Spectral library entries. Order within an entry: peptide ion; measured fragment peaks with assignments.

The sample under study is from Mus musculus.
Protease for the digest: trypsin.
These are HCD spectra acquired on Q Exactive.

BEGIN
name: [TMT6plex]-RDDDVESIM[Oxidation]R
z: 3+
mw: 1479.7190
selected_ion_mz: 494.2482
#	m/z	Abund	label
1	100.09	3.6
2	102.06	8.6	E immonium
3	112.09	4.7	R-NH3 immonium
4	114.06	4.3
5	114.09	5.8
6	116.07	12.6
7	142.05	7.4
8	142.09	13.9
9	144.10	10.4
10	146.08	5.0
11	158.09	6.4	y1-NH3
12	158.12	100.0
13	160.10	8.1
14	170.12	15.0
15	172.13	8.4
16	173.13	4.5
17	175.12	21.5	y1
18	184.13	11.3
19	186.08	77.0
20	188.13	49.1
21	190.07	6.3
22	193.64	7.1	b1^2+
23	200.13	6.6
24	202.14	9.5
25	206.14	4.4
26	215.16	13.8
27	230.14	9.1
28	241.13	9.2
29	244.15	4.7
30	251.15	21.7	b2^2+
31	258.16	6.5	y2-CH4SO
32	260.16	5.5
33	261.18	3.8
34	272.67	25.6
35	301.18	3.6
36	308.67	62.0	b3^2+
37	317.17	12.6
38	319.19	4.4
39	329.17	10.9
40	330.19	11.2
41	333.20	7.6
42	344.98	7.2
43	345.17	3.5
44	347.22	8.4
45	366.18	61.7	b4^2+
46	371.24	3.8	y3-CH4SO
47	373.20	13.8
48	375.25	10.4
49	377.19	6.5
50	415.71	6.6	b5^2+
51	458.27	14.6	y4-CH4SO
52	466.24	6.4
53	472.91	24.0	parent-CH4SO^3+
54	473.25	29.6	parent-CH4SO^3+ isotope
55	480.24	11.8	b6^2+
56	484.27	4.0	b2-NH3
57	509.75	4.9
58	514.75	10.4	b7-H2O^2+
59	523.75	15.9	b7^2+
60	566.30	5.4
61	587.31	11.4	y5-CH4SO
62	686.38	16.9	y6-CH4SO
63	714.33	15.4	b4-NH3
64	801.41	9.8	y7-CH4SO
END
Est. probability: 0.99

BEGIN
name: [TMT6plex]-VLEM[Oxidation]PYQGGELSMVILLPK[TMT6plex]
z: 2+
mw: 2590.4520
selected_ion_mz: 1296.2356
#	m/z	Abund	label
1	136.08	2.4	Y immonium
2	143.08	1.5
3	175.16	2.1
4	176.16	2.9
5	187.07	2.8	int GE
6	188.16	5.8
7	213.16	1.8	int VI
8	219.08	2.0	int SM
9	229.17	1.4
10	230.17	50.1	whole tag
11	233.13	4.4	int PY-CO
12	243.13	1.5	int LE
13	244.09	2.6	int GGE
14	261.12	1.7	int PY
15	301.24	15.5	a1
16	313.24	1.5
17	316.20	1.7
18	328.25	2.0
19	329.24	26.0	b1
20	354.14	1.5
21	357.18	1.9	int GGEL
22	372.15	2.8	int QGGE
23	376.28	21.4	y1
24	386.26	1.6
25	389.18	6.4	int PYQ
26	414.33	3.1	a2
27	431.23	2.2	int LSMV
28	442.32	18.3	b2
29	455.32	1.4	y2-H2O
30	472.33	3.1
31	473.33	100.0	y2
32	475.77	2.0
33	485.37	1.7
34	489.77	2.0
35	543.37	5.9	a3
36	550.30	1.9
37	553.79	1.6
38	568.40	2.0	y3-H2O
39	571.37	33.4	b3
40	579.31	1.5
41	582.30	2.7
42	582.81	2.9
43	586.41	9.9	y3
44	610.81	1.5
45	632.27	4.3	int PYQGGE
46	643.34	2.3
47	654.40	14.1	b4-CH4SO
48	675.33	2.6
49	699.50	4.8	y4
50	700.38	1.5
51	718.40	16.6	b4
52	734.89	1.6
53	745.35	1.4
54	766.89	1.9
55	775.39	1.3
56	776.40	1.4
57	812.58	2.5	y5
58	886.52	2.1
59	914.52	4.7	b6-CH4SO
60	978.52	5.4	b6
61	1042.58	5.5	b7-CH4SO
62	1099.60	1.3	b8-CH4SO
63	1106.58	5.0	b7
64	1285.66	2.5	b10-CH4SO
END
Est. probability: 0.99

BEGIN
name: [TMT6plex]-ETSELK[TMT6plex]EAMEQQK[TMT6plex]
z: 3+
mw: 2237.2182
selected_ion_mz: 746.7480
#	m/z	Abund	label
1	158.14	4.2
2	173.15	5.0
3	175.16	3.7
4	176.16	7.3
5	186.15	5.6
6	188.16	9.7
7	230.17	100.0	whole tag
8	248.18	3.1
9	331.22	13.8	a1
10	359.21	23.3	b1
11	376.28	38.3	y1
12	460.26	6.9	b2
13	473.26	3.1	y6-H2O^2+
14	487.31	4.8	y2-NH3
15	504.33	11.5	y2
16	539.34	8.5
17	547.29	5.0	b3
18	559.85	4.3
19	573.84	12.8	b6^2+
20	602.30	5.3
21	615.36	6.3	y3-NH3
22	624.37	7.4
23	632.39	11.2	y3
24	638.36	21.2	b7^2+
25	648.34	5.3	a4
26	652.42	5.5
27	659.89	5.8
28	673.88	15.0	b8^2+
29	676.34	17.9	b4
30	725.41	6.1	y8^2+
31	730.36	9.1
32	739.41	10.0	b9^2+
33	740.74	4.0	parent-H2O^3+
34	761.43	9.6	y4
35	765.51	3.0
36	781.95	6.2	y9^2+
37	789.42	6.8	b5
38	803.92	6.0	b10^2+
39	806.45	4.4
40	843.44	9.0
41	853.95	3.0
42	867.95	8.5	b11^2+
43	892.48	9.4	y5
44	893.57	2.9
45	931.99	4.4
46	932.48	4.6
47	940.51	5.8	y12^2+
48	941.01	7.5	y12^2+ isotope
49	956.53	9.4
50	963.52	10.9	y6
51	989.55	3.1
52	1005.04	3.2
53	1005.54	4.8
54	1032.04	5.0
55	1032.54	8.4
56	1040.55	7.6
57	1041.06	26.9
58	1092.56	5.2	y7
59	1118.59	3.1
60	1119.58	4.8
61	1336.72	3.2
62	1337.73	8.2
63	1339.74	3.4
64	1923.97	3.4
END
Est. probability: 0.99